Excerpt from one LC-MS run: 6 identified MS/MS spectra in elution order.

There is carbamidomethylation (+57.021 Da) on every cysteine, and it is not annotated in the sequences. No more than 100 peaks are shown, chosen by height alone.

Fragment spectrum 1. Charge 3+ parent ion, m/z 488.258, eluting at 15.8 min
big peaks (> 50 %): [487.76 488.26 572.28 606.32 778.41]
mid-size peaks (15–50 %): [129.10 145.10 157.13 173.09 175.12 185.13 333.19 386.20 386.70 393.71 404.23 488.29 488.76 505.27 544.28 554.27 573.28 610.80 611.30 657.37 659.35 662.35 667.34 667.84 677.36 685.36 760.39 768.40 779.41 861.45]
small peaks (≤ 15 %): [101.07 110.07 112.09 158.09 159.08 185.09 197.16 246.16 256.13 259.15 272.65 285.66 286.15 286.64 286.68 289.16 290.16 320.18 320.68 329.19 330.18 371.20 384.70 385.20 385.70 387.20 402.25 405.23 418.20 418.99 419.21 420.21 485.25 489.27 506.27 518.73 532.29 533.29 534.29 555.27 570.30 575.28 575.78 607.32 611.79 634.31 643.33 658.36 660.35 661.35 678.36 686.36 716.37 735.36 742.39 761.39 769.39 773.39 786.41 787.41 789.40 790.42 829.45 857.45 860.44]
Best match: VRDNSITATTASAR
Confidence: almost certain
PTMs: none
Molecular formula: C58H103N21O23
From protein: Pyruvate carboxylase (FRAAL0680, Q0RSV0)
Peak annotations:
- immonium R-NH3, 112.09
- internal TA-CO, 145.10
- y1-NH3, 158.09
- internal AS, 159.08
- internal TA, 173.09
- y1, 175.12
- y2, 246.16
- b5++, 286.64
- y7-H2O++, 330.18
- y3, 333.19
- b3, 371.20
- b7-H2O++, 384.70
- b7-NH3++, 385.20
- b7-NH3++ M+1, 385.70
- y4-NH3, 387.20
- b7++, 393.71
- y4, 404.23
- y4 M+1, 405.23
- b4, 485.25
- precursor+++, 488.26
- y5, 505.27
- y5 M+1, 506.27
- a5, 544.28
- b5-H2O, 554.27
- b5-H2O M+1, 555.27
- b5, 572.28
- b5 M+1, 573.28
- y6, 606.32
- y6 M+1, 607.32
- a6, 657.37
- y7-H2O, 659.35
- y7-H2O M+1, 660.35
- y7, 677.36
- y7 M+1, 678.36
- b6, 685.36
- b6 M+1, 686.36
- y8-H2O, 760.39
- b7-H2O, 768.40
- b7-H2O M+1, 769.39
- y8, 778.41
- y8 M+1, 779.41
- b7, 786.41
- b7 M+1, 787.41
- a8, 829.45
- b8, 857.45

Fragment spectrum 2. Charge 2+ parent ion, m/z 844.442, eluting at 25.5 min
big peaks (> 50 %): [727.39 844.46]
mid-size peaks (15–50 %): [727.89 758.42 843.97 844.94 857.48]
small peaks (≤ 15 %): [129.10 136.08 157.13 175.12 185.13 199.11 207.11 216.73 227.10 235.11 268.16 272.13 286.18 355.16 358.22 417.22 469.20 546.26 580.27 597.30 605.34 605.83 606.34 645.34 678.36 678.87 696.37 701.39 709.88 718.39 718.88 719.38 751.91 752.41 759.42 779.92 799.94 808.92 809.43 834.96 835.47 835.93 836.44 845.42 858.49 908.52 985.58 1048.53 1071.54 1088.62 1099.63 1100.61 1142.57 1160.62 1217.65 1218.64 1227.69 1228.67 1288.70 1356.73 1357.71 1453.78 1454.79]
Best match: AYPEQNKVLVEGANR
Confidence: almost certain
PTMs: none
Molecular formula: C73H118N22O24
From protein: Large ribosomal subunit protein uL24 (rplX, Q0RRR0)
Peak annotations:
- immonium Y, 136.08
- y1, 175.12
- internal PE-CO, 199.11
- a2, 207.11
- internal PE, 227.10
- b2, 235.11
- y2-NH3, 272.13
- internal PEQ, 355.16
- y4, 417.22
- internal PEQN, 469.20
- y5, 546.26
- internal PEQNK, 597.30
- y11-H2O++, 605.34
- y11-NH3++, 605.83
- y11-NH3++ M+1, 606.34
- y6, 645.34
- internal PEQNKV, 696.37
- y13-H2O++, 718.39
- y13-NH3++, 718.88
- y13-NH3++ M+1, 719.38
- y13++, 727.39
- y13++ M+1, 727.89
- y7, 758.42
- y7 M+1, 759.42
- y14++, 808.92
- y14++ M+1, 809.43
- precursor-NH3++, 835.93
- precursor-NH3++ M+1, 836.44
- y8, 857.48
- y8 M+1, 858.49
- y9, 985.58
- y10, 1099.63
- y11, 1227.69
- y12, 1356.73
- y13, 1453.78
- y13 M+1, 1454.79

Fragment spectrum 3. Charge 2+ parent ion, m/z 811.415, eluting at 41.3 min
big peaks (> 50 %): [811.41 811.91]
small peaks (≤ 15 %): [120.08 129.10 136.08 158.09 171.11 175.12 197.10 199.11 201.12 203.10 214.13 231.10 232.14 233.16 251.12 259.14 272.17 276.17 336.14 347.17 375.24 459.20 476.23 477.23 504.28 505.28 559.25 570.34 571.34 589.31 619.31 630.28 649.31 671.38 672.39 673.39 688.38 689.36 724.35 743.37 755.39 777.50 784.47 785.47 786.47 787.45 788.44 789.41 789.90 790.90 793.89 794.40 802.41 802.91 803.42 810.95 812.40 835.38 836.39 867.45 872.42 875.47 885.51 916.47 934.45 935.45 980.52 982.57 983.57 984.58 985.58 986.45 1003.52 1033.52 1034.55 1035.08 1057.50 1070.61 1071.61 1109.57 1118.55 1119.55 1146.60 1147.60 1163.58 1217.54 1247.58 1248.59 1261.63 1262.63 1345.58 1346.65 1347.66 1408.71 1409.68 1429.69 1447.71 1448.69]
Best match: GRFDLVVSEDEVTR
Confidence: almost certain
PTMs: none
Molecular formula: C69H112N20O25
From protein: Proteasome accessory factor PafA2 (FRAAL2870, Q0RLU0)
Peak annotations:
- immonium F, 120.08
- y1-NH3, 158.09
- y1, 175.12
- b2-NH3, 197.10
- internal VT, 201.12
- b2, 214.13
- y2-NH3, 259.14
- y2, 276.17
- y3, 375.24
- b4-NH3, 459.20
- b4, 476.23
- b4 M+1, 477.23
- y4, 504.28
- y4 M+1, 505.28
- b5, 589.31
- y5, 619.31
- b6, 688.38
- b13++, 724.35
- b7, 787.45
- precursor-H2O++, 802.41
- precursor-H2O++ M+1, 802.91
- precursor-H2O++ M+2, 803.42
- precursor++, 811.41
- precursor++ M+1, 811.91
- y7, 835.38
- y7 M+1, 836.39
- y8, 934.45
- y8 M+1, 935.45
- b9, 1003.52
- y9, 1033.52
- b10, 1118.55
- b10 M+1, 1119.55
- y10, 1146.60
- y10 M+1, 1147.60
- b11, 1247.58
- b11 M+1, 1248.59
- y11, 1261.63
- y11 M+1, 1262.63
- b12, 1346.65
- b12 M+1, 1347.66
- y12, 1408.71
- b13-H2O, 1429.69
- b13, 1447.71

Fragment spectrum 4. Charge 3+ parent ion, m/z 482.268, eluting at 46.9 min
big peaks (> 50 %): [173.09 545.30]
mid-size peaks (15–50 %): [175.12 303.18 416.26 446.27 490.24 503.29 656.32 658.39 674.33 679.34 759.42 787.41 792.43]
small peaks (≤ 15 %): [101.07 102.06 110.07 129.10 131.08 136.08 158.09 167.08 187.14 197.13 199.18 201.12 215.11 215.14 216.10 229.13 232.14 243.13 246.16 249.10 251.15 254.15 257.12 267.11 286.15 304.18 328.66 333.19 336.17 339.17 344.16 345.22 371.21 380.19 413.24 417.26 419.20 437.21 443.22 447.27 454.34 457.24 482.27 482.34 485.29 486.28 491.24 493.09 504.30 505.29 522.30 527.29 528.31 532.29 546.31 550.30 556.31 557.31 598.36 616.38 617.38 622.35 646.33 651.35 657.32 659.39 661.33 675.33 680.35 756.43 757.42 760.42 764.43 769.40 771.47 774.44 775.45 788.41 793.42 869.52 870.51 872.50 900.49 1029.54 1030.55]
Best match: RFGEPSLLEIAGR
Confidence: almost certain
PTMs: none
Molecular formula: C64H105N19O19
From protein: Dienelactone hydrolase domain-containing protein (FRAAL1029, Q0RRX1)
Peak annotations:
- immonium E, 102.06
- y1-NH3, 158.09
- y1, 175.12
- y2-NH3, 215.11
- y2, 232.14
- y3-NH3, 286.15
- y3, 303.18
- y3 M+1, 304.18
- b6-H2O++, 328.66
- y4, 416.26
- y4 M+1, 417.26
- precursor+++, 482.27
- b4, 490.24
- b4 M+1, 491.24
- y5-H2O, 527.29
- y5, 545.30
- y5 M+1, 546.31
- a6, 646.33
- b6-H2O, 656.32
- b6-H2O M+1, 657.32
- y6, 658.39
- y6 M+1, 659.39
- b6, 674.33
- b6 M+1, 675.33
- a7, 759.42
- a7 M+1, 760.42
- b7-H2O, 769.40
- y7, 771.47
- b7, 787.41
- b7 M+1, 788.41
- a8, 872.50
- b8, 900.49
- b9, 1029.54
- b9 M+1, 1030.55

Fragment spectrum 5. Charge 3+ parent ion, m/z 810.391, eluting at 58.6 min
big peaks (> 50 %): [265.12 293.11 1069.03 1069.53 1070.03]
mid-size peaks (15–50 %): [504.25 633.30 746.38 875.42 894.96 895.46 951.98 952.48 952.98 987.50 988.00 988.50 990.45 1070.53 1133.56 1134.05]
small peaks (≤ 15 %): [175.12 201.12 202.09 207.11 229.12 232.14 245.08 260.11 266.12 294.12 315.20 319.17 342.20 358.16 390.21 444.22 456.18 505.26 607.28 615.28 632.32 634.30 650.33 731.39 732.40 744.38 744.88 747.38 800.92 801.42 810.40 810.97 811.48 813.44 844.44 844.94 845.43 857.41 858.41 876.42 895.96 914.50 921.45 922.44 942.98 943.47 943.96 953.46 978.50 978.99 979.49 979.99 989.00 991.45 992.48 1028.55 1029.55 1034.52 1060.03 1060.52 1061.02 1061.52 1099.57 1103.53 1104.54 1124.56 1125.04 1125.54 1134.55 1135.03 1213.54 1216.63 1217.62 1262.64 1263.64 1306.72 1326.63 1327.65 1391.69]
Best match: YEYANTSLRDLLDELENASGR
Confidence: almost certain
PTMs: none
Molecular formula: C103H161N29O39
From protein: Aminopeptidase N (FRAAL1858, Q0RPM3)
Peak annotations:
- y1, 175.12
- internal SL, 201.12
- internal DL, 229.12
- y2, 232.14
- internal DE, 245.08
- a2, 265.12
- a2 M+1, 266.12
- b2, 293.11
- b2 M+1, 294.12
- y3, 319.17
- internal DLL, 342.20
- internal LDE, 358.16
- y4, 390.21
- b3, 456.18
- y5, 504.25
- y5 M+1, 505.26
- b10++, 607.28
- y6-H2O, 615.28
- y6, 633.30
- y6 M+1, 634.30
- y13++, 744.38
- y13++ M+1, 744.88
- y7, 746.38
- y7 M+1, 747.38
- y14++, 800.92
- y14++ M+1, 801.42
- y15++, 844.44
- y15++ M+1, 844.94
- y15++ M+2, 845.43
- y8-H2O, 857.41
- y8, 875.42
- y8 M+1, 876.42
- y16++, 894.96
- y16++ M+1, 895.46
- y16++ M+2, 895.96
- y17-H2O++, 942.98
- y17-NH3++, 943.47
- y17-NH3++ M+1, 943.96
- y17++, 951.98
- y17++ M+1, 952.48
- y17++ M+2, 952.98
- y18-H2O++, 978.50
- y18-NH3++, 978.99
- y18-NH3++ M+1, 979.49
- y18-NH3++ M+2, 979.99
- y18++, 987.50
- y18++ M+1, 988.00
- y18++ M+2, 988.50
- y18++ M+3, 989.00
- y9, 990.45
- y9 M+1, 991.45
- y19-H2O++, 1060.03
- y19-NH3++, 1060.52
- y19-NH3++ M+1, 1061.02
- y19-NH3++ M+2, 1061.52
- y19++, 1069.03
- y19++ M+1, 1069.53
- y19++ M+2, 1070.03
- y19++ M+3, 1070.53
- y10, 1103.53
- y10 M+1, 1104.54
- y20-NH3++, 1125.04
- y20-NH3++ M+1, 1125.54
- y20++, 1133.56
- y20++ M+1, 1134.05
- y20++ M+2, 1134.55
- y11, 1216.63
- b11, 1326.63
- b11 M+1, 1327.65

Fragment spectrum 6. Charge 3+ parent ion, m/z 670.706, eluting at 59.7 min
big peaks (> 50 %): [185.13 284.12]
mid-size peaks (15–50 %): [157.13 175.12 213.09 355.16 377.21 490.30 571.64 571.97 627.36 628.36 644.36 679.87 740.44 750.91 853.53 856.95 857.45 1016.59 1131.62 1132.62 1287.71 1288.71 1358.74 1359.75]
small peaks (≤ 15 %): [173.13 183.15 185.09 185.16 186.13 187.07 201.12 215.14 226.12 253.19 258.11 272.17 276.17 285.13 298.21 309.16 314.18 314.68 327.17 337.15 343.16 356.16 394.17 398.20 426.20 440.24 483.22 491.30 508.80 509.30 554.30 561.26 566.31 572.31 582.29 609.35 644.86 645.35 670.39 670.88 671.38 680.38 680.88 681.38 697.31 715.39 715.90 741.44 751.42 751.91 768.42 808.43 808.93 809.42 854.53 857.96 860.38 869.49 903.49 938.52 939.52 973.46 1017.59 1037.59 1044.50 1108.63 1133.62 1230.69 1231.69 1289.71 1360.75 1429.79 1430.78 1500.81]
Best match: IALPDAAAGVDYLLHLTTR
Confidence: almost certain
PTMs: none
Molecular formula: C91H148N24O27
From protein: Adenylosuccinate lyase (purB, Q0RB98)
Peak annotations:
- a2, 157.13
- y1, 175.12
- internal PD-CO, 185.09
- b2, 185.13
- b2 M+1, 186.13
- internal DA, 187.07
- internal PD, 213.09
- internal LT, 215.14
- internal DAA, 258.11
- y2, 276.17
- internal PDA, 284.12
- internal PDA M+1, 285.13
- b3, 298.21
- y5++, 314.18
- y5++ M+1, 314.68
- internal AGVD, 343.16
- internal PDAA, 355.16
- internal PDAA M+1, 356.16
- y3, 377.21
- internal PDAAAG, 483.22
- y4, 490.30
- y4 M+1, 491.30
- y8++, 508.80
- y8++ M+1, 509.30
- y9++, 566.31
- y16+++, 571.64
- y16+++ M+1, 571.97
- y16+++ M+2, 572.31
- y5-H2O, 609.35
- y5, 627.36
- y5 M+1, 628.36
- y11++, 644.36
- y11++ M+1, 644.86
- y11++ M+2, 645.35
- y12++, 679.87
- y12++ M+1, 680.38
- y12++ M+2, 680.88
- y12++ M+3, 681.38
- y13++, 715.39
- y13++ M+1, 715.90
- y6, 740.44
- y6 M+1, 741.44
- y14++, 750.91
- y14++ M+1, 751.42
- y14++ M+2, 751.91
- y15++, 808.43
- y15++ M+1, 808.93
- y15++ M+2, 809.42
- y7, 853.53
- y7 M+1, 854.53
- y16++, 856.95
- y16++ M+1, 857.45
- y16++ M+2, 857.96
- y8, 1016.59
- y8 M+1, 1017.59
- y9, 1131.62
- y9 M+1, 1132.62
- y9 M+2, 1133.62
- y10, 1230.69
- y10 M+1, 1231.69
- y11, 1287.71
- y11 M+1, 1288.71
- y11 M+2, 1289.71
- y12, 1358.74
- y12 M+1, 1359.75
- y12 M+2, 1360.75
- y13, 1429.79
- y14, 1500.81

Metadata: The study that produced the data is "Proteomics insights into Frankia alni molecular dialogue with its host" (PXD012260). Derived from Frankia alni ACN14a. Recorded for this sample: strain: ACN14a. Enzyme used for proteolysis: trypsin. Data acquired on Q Exactive.